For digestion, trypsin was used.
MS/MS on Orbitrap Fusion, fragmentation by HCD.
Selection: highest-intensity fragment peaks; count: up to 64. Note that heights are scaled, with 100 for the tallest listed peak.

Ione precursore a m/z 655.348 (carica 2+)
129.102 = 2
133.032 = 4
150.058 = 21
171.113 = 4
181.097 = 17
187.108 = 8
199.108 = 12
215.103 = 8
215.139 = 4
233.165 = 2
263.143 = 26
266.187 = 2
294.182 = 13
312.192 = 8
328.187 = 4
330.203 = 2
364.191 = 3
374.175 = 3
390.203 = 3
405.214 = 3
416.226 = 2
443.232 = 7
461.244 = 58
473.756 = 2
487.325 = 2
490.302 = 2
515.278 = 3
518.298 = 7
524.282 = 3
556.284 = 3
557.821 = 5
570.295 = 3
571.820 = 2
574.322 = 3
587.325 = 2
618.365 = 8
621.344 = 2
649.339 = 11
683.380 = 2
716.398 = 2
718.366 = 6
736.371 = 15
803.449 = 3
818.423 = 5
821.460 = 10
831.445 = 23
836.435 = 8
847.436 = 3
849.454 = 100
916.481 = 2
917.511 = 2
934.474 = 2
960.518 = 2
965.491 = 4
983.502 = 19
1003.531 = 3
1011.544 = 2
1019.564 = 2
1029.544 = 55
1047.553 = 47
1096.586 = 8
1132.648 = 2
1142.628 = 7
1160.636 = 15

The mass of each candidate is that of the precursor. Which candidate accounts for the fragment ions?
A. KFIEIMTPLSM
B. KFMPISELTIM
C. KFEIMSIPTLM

Option C.

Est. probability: 99%
Explained peaks: 150.058 = y1, 171.113 = internal-PT-CO, 181.097 = internal-PT-H2O, 199.108 = internal-PT, 215.139 = internal-TL, 263.143 = y2, 294.182 = internal-IPT-H2O, 312.192 = internal-IPT, 364.191 = y3, 374.175 = internal-EIM, 390.203 = internal-FEI, 405.214 = b3, 416.226 = b7-H2O²⁺, 443.232 = y4-H2O, 461.244 = y4, 473.756 = b8²⁺, 490.302 = a4, 515.278 = b9-H2O²⁺, 518.298 = b4, 524.282 = b9²⁺, 571.820 = b10-H2O²⁺, 574.322 = y5, 621.344 = a5, 649.339 = b5, 718.366 = b6-H2O, 736.371 = b6, 821.460 = a7, 831.445 = b7-H2O, 849.454 = b7, 1019.564 = a9, 1029.544 = b9-H2O, 1047.553 = b9, 1132.648 = a10, 1142.628 = b10-H2O, 1160.636 = b10